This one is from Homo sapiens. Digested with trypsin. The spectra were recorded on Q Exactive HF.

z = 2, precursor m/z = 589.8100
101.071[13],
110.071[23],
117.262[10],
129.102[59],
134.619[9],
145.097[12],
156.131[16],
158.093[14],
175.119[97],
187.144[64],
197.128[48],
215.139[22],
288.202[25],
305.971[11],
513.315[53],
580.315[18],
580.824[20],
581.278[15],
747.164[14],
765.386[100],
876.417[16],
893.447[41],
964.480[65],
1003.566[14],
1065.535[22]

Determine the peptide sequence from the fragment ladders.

The 2+ precursor at m/z 589.8100 corresponds to a neutral mass of 1177.605 Da.

y series read C-terminus first; origin at water plus a proton (19.018):
y1 175.119: +156.101 = R
y2 288.202: +113.083 = L/I
y4 580.315: +292.113 = a gap, perhaps E + Y
y6 765.386: +185.071 = a gap, perhaps A + N, or G + Q
y7 893.447: +128.061 = Q
y8 964.480: +71.033 = A
y9 1065.535: +101.055 = T
MH+ - last y ion: 113.08 = L/I

From these steps alone: LTAQ[185.071 Da][292.113 Da]LR. Any L could be I.

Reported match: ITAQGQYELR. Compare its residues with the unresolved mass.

GQ weighs 185.080, for the gap of 185.071.
YE weighs 292.106, for the gap of 292.113.
Its calculated mass is 1177.609 Da, and the precursor gives 1177.605.

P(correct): 0.99
Peak identities: immonium Q (101.071), y1-NH3 (158.093), y1 (175.119), a2 (187.144), b2-H2O (197.128), b2 (215.139), y2 (288.202), y4 (580.315), y6 (765.386), y7-NH3 (876.417), y7 (893.447), y8 (964.480), y9 (1065.535)